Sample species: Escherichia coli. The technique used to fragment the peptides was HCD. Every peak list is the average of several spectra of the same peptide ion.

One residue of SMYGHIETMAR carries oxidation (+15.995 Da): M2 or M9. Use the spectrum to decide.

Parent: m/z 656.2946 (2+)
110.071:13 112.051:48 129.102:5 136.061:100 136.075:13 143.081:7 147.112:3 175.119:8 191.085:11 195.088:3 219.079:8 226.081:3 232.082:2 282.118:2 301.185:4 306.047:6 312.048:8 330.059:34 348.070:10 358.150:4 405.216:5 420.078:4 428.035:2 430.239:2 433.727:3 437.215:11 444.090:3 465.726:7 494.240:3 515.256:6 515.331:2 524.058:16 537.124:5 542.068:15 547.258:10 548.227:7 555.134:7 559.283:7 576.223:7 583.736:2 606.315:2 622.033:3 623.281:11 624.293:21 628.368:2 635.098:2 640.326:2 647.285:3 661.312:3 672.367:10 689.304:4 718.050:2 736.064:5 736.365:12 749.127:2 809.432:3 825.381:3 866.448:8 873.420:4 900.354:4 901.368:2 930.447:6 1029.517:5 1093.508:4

The modification sits at M9, so the peptide is SMYGHIETM[Oxidation]AR. Supporting ion data: y7++ at 437.215, y5 at 623.281 and y6 at 736.365. Fit: M9, not M2.

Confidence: firm, 99%
Assigned peaks: 175.119 is y1 | 494.240 is y4 | 623.281 is y5 | 736.365 is y6 | 873.420 is y7 | 437.215 is y7++ | 930.447 is y8 | 465.726 is y8++ | 1093.508 is y9 | 547.258 is y9++ | 219.079 is b2 | 576.223 is b5 | 689.304 is b6 | 430.239 is y4-CH4SO | 559.283 is y5-CH4SO | 672.367 is y6-CH4SO | 809.432 is y7-CH4SO | 405.216 is y7-CH4SO++ | 866.448 is y8-CH4SO | 433.727 is y8-CH4SO++ | 1029.517 is y9-CH4SO | 515.256 is y9-CH4SO++ | 191.085 is a2 | 548.227 is a5 | 661.312 is a6 | 624.293 is precursor-CH4SO++ | 647.285 is precursor-H2O++ | 358.150 is internal YGH | 110.071 is H immonium | 136.075 is Y immonium